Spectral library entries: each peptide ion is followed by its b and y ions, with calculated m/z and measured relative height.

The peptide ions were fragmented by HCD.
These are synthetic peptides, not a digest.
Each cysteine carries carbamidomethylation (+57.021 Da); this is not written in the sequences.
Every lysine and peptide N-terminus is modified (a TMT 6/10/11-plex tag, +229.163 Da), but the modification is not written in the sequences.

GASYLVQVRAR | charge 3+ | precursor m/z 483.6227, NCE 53
(175.12, 430)[y1] (246.16, 180)[y2] (251.17, 10)[y4++] (287.19, 210)[b1] (358.23, 569)[b2] (364.73, 20)[y6++] (402.26, 30)[y3] (445.26, 999)[b3]
(501.33, 30)[y4] (608.32, 250)[b4] (629.38, 20)[y5] (721.41, 50)[b5] (728.45, 10)[y6] (820.48, 10)[b6]

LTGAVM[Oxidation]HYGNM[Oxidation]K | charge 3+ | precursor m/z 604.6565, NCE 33
(262.16, 13)[y2++] (319.18, 53)[y3++] (343.25, 120)[b1] (347.69, 27)[y4++] (376.28, 266)[y1] (429.22, 320)[y5++] (444.30, 80)[b2] (478.27, 799)[b7++]
(497.75, 320)[y6++] (501.32, 80)[b3] (523.31, 133)[y2] (559.80, 333)[b8++] (571.27, 80)[y7++] (572.36, 639)[b4] (588.31, 160)[b9++] (620.80, 27)[y8++]
(637.35, 173)[y3] (645.33, 93)[b10++] (671.43, 946)[b5] (694.38, 999)[y4] (735.36, 27)[y11++] (818.46, 799)[b6] (857.44, 440)[y5] (955.52, 93)[b7]
(994.50, 80)[y6]

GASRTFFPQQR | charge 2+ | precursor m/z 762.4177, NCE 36
(175.12, 999)[y1] (287.19, 100)[b1] (303.18, 90)[y2] (358.23, 90)[b2] (425.24, 40)[b6++] (431.24, 20)[y3] (445.26, 50)[b3] (498.78, 70)[b7++]
(528.29, 310)[y4] (540.29, 60)[y8++] (547.30, 100)[b8++] (583.81, 40)[y9++] (601.36, 140)[b4] (611.33, 220)[b9++] (675.36, 569)[y5] (702.41, 50)[b5]
(822.43, 180)[y6] (849.48, 80)[b6] (923.47, 330)[y7] (996.55, 240)[b7] (1079.57, 30)[y8] (1093.60, 30)[b8] (1221.66, 190)[b9] (1349.72, 579)[b10]

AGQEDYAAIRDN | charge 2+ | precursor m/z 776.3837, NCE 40
(133.06, 50)[y1] (248.09, 90)[y2] (301.21, 579)[b1] (358.23, 280)[b2] (404.19, 90)[y3] (486.29, 280)[b3] (517.27, 40)[y4] (588.31, 50)[y5]
(615.33, 170)[b4] (652.84, 80)[b10++] (659.35, 60)[y6] (710.36, 160)[b11++] (730.36, 999)[b5] (822.41, 330)[y7] (893.42, 250)[b6] (937.44, 70)[y8]
(964.46, 260)[b7] (1035.49, 230)[b8] (1066.48, 20)[y9] (1148.58, 30)[b9] (1251.56, 30)[y11]

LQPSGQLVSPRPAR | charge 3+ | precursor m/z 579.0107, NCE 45
(175.12, 440)[y1] (246.16, 20)[y2] (298.68, 70)[y5++] (342.20, 30)[y6++] (343.21, 310)[y3] (343.25, 529)[b1] (391.74, 20)[y7++] (448.28, 20)[y8++]
(471.31, 999)[b2] (512.31, 10)[y9++] (540.82, 30)[y10++] (568.37, 20)[b3] (584.33, 40)[y11++] (596.36, 60)[y5] (632.86, 150)[y12++] (655.40, 160)[b4]
(683.39, 70)[y6] (696.89, 20)[y13++] (712.42, 210)[b5] (780.96, 10)[b13++] (782.46, 50)[y7] (840.48, 310)[b6] (895.55, 30)[y8] (953.56, 60)[b7]
(1052.63, 10)[b8] (1080.63, 20)[y10] (1167.66, 20)[y11] (1264.71, 50)[y12]

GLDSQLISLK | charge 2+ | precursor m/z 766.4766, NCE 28
(287.19, 50)[b1] (376.28, 410)[y1] (400.28, 150)[b2] (489.36, 120)[y2] (515.30, 999)[b3] (576.39, 440)[y3] (602.33, 110)[b4] (689.48, 210)[y4]
(730.39, 230)[b5] (802.56, 190)[y5] (843.48, 230)[b6] (930.62, 50)[y6] (956.56, 280)[b7] (1017.65, 629)[y7] (1043.59, 90)[b8] (1132.68, 70)[y8]
(1156.68, 90)[b9] (1245.76, 30)[y9]

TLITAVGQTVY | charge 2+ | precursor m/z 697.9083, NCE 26
(182.08, 47)[y1] (281.15, 82)[y2] (382.20, 24)[y3] (444.30, 24)[b2] (557.39, 106)[b3] (567.28, 12)[y5] (658.43, 118)[b4] (729.47, 540)[b5]
(828.54, 999)[b6] (885.56, 317)[b7] (1013.62, 212)[b8] (1114.67, 165)[b9]

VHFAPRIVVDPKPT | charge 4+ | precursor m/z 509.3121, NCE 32
(217.12, 330)[y2] (233.65, 10)[b2++] (307.19, 20)[b3++] (329.24, 20)[b1] (342.71, 20)[b4++] (383.91, 10)[b8+++] (455.27, 40)[b10+++] (466.30, 40)[b2]
(575.36, 20)[b8++] (606.71, 999)[b12+++] (624.89, 10)[b9++] (671.43, 30)[y4] (675.92, 40)[y10++] (682.41, 160)[b10++] (711.44, 10)[y11++]

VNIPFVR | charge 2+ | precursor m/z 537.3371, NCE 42
(175.12, 999)[y1] (274.19, 70)[y2] (316.20, 20)[y5++] (329.24, 260)[b1] (421.26, 20)[y3] (443.28, 799)[b2] (518.31, 250)[y4] (556.37, 789)[b3]
(631.39, 60)[y5] (653.42, 50)[b4] (745.44, 130)[y6] (800.49, 150)[b5]

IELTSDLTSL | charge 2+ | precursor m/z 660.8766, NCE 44
(132.10, 170)[y1] (219.13, 260)[y2] (343.25, 230)[b1] (472.30, 649)[b2] (585.38, 490)[b3] (686.43, 200)[b4] (773.46, 100)[b5] (888.49, 999)[b6]
(1001.57, 50)[b7]

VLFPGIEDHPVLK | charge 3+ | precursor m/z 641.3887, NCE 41
(329.24, 390)[b1] (343.24, 90)[y4++] (376.28, 500)[y1] (411.77, 10)[y5++] (442.32, 619)[b2] (489.36, 729)[y2] (588.43, 320)[y3] (589.39, 789)[b3]
(619.34, 60)[b9++] (667.39, 60)[y10++] (667.87, 40)[b10++] (685.48, 999)[y4] (743.47, 450)[b5] (822.54, 40)[y5] (856.55, 120)[b6] (937.57, 10)[y6]
(985.59, 90)[b7] (1100.62, 370)[b8] (1237.68, 20)[b9] (1333.77, 20)[y10]

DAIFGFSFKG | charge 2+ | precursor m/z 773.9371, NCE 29
(345.20, 609)[b1] (416.23, 659)[b2] (433.30, 190)[y2] (529.32, 999)[b3] (580.37, 220)[y3] (667.40, 310)[y4] (676.39, 480)[b4] (733.41, 240)[b5]
(736.42, 709)[b9++] (814.47, 180)[y5] (871.49, 539)[y6] (880.48, 240)[b6] (967.51, 80)[b7] (1018.56, 699)[y7] (1114.58, 50)[b8] (1131.64, 200)[y8]
(1202.68, 210)[y9]

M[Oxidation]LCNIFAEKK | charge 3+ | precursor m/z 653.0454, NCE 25
(367.27, 999)[y2++] (376.28, 416)[y1] (377.21, 333)[b1] (431.79, 333)[y3++] (467.31, 333)[y4++] (490.29, 166)[b2] (540.84, 500)[y5++] (597.39, 83)[y6++]
(733.53, 83)[y2] (734.42, 333)[y8++] (764.36, 83)[b4] (790.97, 666)[y9++] (862.58, 166)[y3] (877.45, 166)[b5] (933.61, 166)[y4] (1080.68, 166)[y5]
(1224.60, 166)[b8]